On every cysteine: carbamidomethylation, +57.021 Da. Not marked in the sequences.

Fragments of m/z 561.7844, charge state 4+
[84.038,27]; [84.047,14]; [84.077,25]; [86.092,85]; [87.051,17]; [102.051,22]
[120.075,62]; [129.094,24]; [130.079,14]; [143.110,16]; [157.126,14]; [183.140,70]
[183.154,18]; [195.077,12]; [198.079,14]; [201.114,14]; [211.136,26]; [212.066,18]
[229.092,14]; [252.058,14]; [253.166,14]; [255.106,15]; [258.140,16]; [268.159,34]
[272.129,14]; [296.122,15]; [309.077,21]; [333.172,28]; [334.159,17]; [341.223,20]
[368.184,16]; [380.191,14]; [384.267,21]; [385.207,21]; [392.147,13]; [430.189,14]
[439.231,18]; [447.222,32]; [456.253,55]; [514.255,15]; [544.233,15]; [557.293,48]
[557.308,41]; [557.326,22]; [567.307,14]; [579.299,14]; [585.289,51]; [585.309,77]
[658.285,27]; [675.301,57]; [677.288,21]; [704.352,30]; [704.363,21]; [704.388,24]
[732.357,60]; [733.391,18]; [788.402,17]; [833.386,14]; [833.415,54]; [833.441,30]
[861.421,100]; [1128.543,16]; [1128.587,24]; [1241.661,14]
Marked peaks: y3 +GEK (333.172) | y4 +N (447.222) | y6 +NN (675.301) | y7 +L (788.402) | b4 (456.253) | b5 +E (585.289) | b6 +F (732.357) | b7 +E (861.421) | b10 +PIG (1128.587) | b11 +L (1241.661) | y2-18 (258.140) | y4-17 (430.189) | y5-17 (544.233) | y5-18^2+ (272.129) | y6-17 (658.285) | b4-17 (439.231) | b15-18^2+ (833.441) | a7 (833.415) | parent-18^4+ (557.293) | internal-DEF (392.147)
Proposed peptide: AIRDEFEPIGLNTLNNNGEK (confidence 0.99)
Calculated monoisotopic mass: 2243.1182 Da; Mass error: -4.3 ppm; Explained intensity: 39%; Source protein: Protein hit (hit, O07513); Location: 74-93; Taxon: Bacillus subtilis

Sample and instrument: Species of origin: Bacillus subtilis. The protease here was trypsin. Measurements were performed with TripleTOF 5600 as the instrument.